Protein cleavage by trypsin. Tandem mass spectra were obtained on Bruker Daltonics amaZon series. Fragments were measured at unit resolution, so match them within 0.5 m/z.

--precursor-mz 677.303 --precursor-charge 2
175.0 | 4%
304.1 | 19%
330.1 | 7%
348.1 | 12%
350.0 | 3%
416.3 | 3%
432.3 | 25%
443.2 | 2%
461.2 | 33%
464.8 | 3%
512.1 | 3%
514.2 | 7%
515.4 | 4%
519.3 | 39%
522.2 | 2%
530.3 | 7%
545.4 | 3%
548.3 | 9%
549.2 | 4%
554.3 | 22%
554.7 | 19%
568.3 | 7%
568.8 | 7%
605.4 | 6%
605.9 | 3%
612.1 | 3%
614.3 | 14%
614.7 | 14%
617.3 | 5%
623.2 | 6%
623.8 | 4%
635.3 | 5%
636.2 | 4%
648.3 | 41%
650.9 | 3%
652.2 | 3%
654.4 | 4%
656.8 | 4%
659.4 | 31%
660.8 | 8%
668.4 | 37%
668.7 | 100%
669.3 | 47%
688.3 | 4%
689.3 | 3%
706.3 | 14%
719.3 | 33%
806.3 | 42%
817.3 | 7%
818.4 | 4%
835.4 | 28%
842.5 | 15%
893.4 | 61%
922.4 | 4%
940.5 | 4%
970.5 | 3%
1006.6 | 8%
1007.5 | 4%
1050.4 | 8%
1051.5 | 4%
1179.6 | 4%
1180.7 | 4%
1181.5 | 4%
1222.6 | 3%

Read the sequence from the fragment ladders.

The precursor's neutral mass is 1352.591 Da, given m/z 677.303 and charge 2+.

Beginning at water plus a proton (19.018), read the y ions from the C-terminus:
y1 175.0: +156.0 = R
y2 304.1: +129.1 = E
y3 432.3: +128.2 = K/Q
y4 519.3: +87.0 = S
y5 648.3: +129.0 = E
y6 719.3: +71.0 = A
y7 806.3: +87.0 = S
y8 893.4: +87.1 = S
y9 1006.6: +113.2 = L/I
y11 1222.6: +216.0 = maybe D + T, or E + S; order not shown
Delta mass, final y ion to intact peptide (MH+): 131.0 = M

b ladder, starting at 1.007 for a proton, read from the N-terminus:
b(n) 348.1: +347.1 = a stretch of undetermined residues
b(n) 461.2: +113.1 = L/I
b(n) 548.3: +87.1 = S
b(n) 635.3: +87.0 = S
b(n) 706.3: +71.0 = A
b(n) 835.4: +129.1 = E
b(n) 922.4: +87.0 = S
b(n) 1050.4: +128.0 = K/Q
b(n) 1179.6: +129.2 = E
Gap between the last b ion and the whole peptide (MH+, less water): 156.0 = R

Together the steps give M[gap 216.0]LSSAES(K/Q)ER, with each open stretch written as its mass. L = Leu or Ile.

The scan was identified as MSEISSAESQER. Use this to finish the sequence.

Gap 216.0 -> SE (216.075)
Total: 1352.588 Da calculated, 1352.591 Da from the precursor.

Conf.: almost certain
Annotated peaks: 668.7 p-H2O^2, 893.4 y8, 669.3 p-NH3^2, 806.3 y7, 648.3 y5, 519.3 y4, 719.3 y6, 461.2 b4, 835.4 b8, 432.3 y3, 304.1 y2, 706.3 b7, 348.1 b3, 548.3 b5, 1050.4 b10, 1006.6 y9, 330.1 b3-H2O, 530.3 b5-H2O, 568.3 y10^2, 817.3 b8-H2O, 635.3 b6, 617.3 b6-H2O, 818.4 b8-H2O iso1, 1179.6 b11, 1007.5 y9 iso1, 688.3 b7-H2O, 1051.5 b10 iso1, 922.4 b9, 175.0 y1, 549.2 b5 iso1, 1180.7 b11 iso1, 1222.6 y11, 443.2 b4-H2O